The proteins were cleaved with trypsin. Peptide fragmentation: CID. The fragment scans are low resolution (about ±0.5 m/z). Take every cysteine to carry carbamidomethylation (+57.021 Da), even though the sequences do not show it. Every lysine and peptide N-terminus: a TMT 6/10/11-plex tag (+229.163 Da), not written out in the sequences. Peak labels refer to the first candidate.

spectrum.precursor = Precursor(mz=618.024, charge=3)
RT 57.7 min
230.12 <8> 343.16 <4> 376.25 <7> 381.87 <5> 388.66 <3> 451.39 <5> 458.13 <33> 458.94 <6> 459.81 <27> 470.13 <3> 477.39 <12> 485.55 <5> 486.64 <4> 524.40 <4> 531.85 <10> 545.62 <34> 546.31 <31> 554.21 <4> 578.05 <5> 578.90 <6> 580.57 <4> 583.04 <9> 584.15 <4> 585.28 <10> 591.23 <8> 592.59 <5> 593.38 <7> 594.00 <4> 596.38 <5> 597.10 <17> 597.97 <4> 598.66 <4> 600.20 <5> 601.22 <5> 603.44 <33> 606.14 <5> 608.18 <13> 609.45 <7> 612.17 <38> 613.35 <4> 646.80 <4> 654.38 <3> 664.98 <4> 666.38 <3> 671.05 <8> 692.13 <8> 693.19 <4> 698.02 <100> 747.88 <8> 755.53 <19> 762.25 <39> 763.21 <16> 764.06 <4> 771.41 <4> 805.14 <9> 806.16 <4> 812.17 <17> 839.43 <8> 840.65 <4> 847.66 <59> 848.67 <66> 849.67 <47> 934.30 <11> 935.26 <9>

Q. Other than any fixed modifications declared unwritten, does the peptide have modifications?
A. The answer is no.

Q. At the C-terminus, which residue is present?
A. That is lysine (K).

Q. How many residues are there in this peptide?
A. 12 residues in total.

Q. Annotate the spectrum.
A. 376.25 y1 | 477.39 y2 | 762.25 y5 | 459.81 y6++ | 524.40 y7++ | 654.38 y9++ | 698.02 y10++ | 755.53 y11++ | 343.16 b1 | 458.13 b2 | 692.13 b4 | 805.14 b5 | 934.30 b6 | 545.62 b7++ | 585.28 b8-H2O++ | 612.17 precursor-H2O+++ | 458.94 b2 13C | 693.19 b4 13C | 763.21 y5 13C | 806.16 b5 13C

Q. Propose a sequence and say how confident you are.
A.
1. LDSFLERPSTTK - 99%